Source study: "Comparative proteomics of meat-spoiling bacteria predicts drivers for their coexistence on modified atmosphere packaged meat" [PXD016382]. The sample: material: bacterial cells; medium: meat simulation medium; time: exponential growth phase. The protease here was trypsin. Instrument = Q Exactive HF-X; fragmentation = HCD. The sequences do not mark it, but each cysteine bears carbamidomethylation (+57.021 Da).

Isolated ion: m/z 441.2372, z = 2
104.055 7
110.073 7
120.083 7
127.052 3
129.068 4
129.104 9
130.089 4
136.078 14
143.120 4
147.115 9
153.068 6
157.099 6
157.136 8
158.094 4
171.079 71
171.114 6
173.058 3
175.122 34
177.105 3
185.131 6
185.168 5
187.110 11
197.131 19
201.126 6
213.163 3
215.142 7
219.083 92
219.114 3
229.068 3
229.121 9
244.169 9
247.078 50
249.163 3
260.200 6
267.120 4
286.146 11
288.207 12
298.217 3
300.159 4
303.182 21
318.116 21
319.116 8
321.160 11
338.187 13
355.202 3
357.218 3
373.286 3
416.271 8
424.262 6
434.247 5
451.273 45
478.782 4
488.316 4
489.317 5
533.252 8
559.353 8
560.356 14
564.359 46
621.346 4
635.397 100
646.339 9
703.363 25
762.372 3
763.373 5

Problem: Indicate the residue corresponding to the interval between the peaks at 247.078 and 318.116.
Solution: Gap 71.038: alanine (A), residue mass 71.037.

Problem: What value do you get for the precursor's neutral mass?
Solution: 880.460 Da; that is (m/z − 1.00728) times 2.

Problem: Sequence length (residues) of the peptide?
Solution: It has 7 residues.

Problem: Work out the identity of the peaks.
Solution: y(1) +R at 175.122, y(2) +Y at 338.187, y(3) +L at 451.273, y(4) +I at 564.359, y(5) +A at 635.397, b(2) +DM at 247.078, b(3) +A at 318.116, y(1)-NH3 at 158.094, y(2)-NH3 at 321.160, y(3)-NH3 at 434.247, b(2)-H2O at 229.068, a(2) at 219.083, internal AI-CO at 157.136, internal AI at 185.131, internal AIL at 298.217, imm M at 104.055, imm Y at 136.078

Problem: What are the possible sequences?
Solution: DMAILYR
Chance of being right: 99%

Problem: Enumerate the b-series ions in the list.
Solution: b2 and b3.